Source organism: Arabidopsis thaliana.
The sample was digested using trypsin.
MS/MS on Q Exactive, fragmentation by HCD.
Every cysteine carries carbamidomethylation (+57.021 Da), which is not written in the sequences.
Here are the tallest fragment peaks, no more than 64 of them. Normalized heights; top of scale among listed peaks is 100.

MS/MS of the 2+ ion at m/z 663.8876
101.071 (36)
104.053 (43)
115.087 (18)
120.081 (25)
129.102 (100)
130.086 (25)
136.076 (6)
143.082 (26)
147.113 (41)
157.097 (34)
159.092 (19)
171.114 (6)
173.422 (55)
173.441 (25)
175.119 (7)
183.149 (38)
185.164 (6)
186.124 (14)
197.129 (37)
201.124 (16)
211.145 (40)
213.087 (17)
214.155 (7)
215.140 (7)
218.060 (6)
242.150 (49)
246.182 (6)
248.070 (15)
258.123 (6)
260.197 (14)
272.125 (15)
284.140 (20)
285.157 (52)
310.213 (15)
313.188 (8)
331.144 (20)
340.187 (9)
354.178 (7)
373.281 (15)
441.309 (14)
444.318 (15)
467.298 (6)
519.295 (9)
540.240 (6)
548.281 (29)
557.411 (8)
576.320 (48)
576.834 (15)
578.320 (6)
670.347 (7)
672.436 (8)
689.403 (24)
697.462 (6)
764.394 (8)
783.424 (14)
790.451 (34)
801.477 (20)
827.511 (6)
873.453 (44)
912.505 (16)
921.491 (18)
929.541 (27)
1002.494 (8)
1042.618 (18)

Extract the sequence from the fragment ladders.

With m/z 663.8876 and charge 2+, the precursor has a neutral mass of 1325.761 Da.

With water plus a proton (19.018) as the starting point, the y ladder from the C-terminus reads:
y1 147.113: +128.095 = K
y2 260.197: +113.084 = L/I
y3 373.281: +113.084 = L/I
y4 444.318: +71.037 = A
y5 557.411: +113.093 = L/I
y6 672.436: +115.025 = D
y7 801.477: +129.041 = E
y8 929.541: +128.064 = Q
y9 1042.618: +113.077 = L/I
Step from the last y ion to MH+: 284.15 = maybe Q + R; order not shown

Take a proton (1.007) as the start and read the b series from the N-terminus:
b? 157.097: +156.090 = maybe R, or G + V; order not shown
b? 285.157: +128.060 = Q

Sequence with mass gaps: {156.090}QLQEDLALLK. I and L are not distinguished.

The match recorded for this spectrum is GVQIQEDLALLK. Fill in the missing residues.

156.090 Da is GV, whose residues add up to 156.090.
Peptide mass: 1325.755 Da (calculated).

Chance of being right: 99%
Explained peaks: a2 (129.102); b3 (285.157); y1 (147.113); immonium Q (101.071); b2 (157.097); y8 (929.541); y1-NH3 (130.086); y7 (801.477); y9 (1042.618); y8-NH3 (912.505); y10-H2O^2 (576.834); y3 (373.281); y4 (444.318); y2 (260.197); y5 (557.411); y6 (672.436)